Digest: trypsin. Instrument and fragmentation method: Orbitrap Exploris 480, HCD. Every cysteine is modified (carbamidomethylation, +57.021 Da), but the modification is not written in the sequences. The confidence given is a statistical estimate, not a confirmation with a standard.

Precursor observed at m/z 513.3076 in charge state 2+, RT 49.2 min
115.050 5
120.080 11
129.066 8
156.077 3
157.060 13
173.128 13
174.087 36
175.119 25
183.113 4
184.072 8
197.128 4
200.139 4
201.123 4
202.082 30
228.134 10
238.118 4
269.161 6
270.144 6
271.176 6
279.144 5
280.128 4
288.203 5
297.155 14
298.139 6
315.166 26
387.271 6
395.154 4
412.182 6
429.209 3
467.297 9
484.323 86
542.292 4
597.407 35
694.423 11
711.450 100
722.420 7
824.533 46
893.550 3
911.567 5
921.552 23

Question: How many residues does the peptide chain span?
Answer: Its length is 9 residues.

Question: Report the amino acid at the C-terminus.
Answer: Arginine [R].

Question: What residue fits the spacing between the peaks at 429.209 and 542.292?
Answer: Observed difference: 113.083. Matching residue: leucine or isoleucine (L/I). Residue mass: 113.084.

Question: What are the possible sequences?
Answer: NSLNLPVLR - 99%

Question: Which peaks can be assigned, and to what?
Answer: 711.450 y6 | 484.323 y4 | 824.533 y7 | 174.087 a2 | 597.407 y5 | 202.082 b2 | 315.166 b3 | 175.119 y1 | 297.155 b3-H2O | 173.128 internal SL-CO | 694.423 y6-NH3 | 228.134 internal LN | 467.297 y4-NH3 | 184.072 b2-H2O | 271.176 y2-NH3 | 412.182 b4-NH3 | 298.139 b3-NH3 | 387.271 y3 | 911.567 y8 | 288.203 y2 | 200.139 internal LN-CO | 197.128 internal PV | 183.113 internal SL-H2O | 201.123 internal SL | 542.292 b5 | 429.209 b4 | 893.550 y8-H2O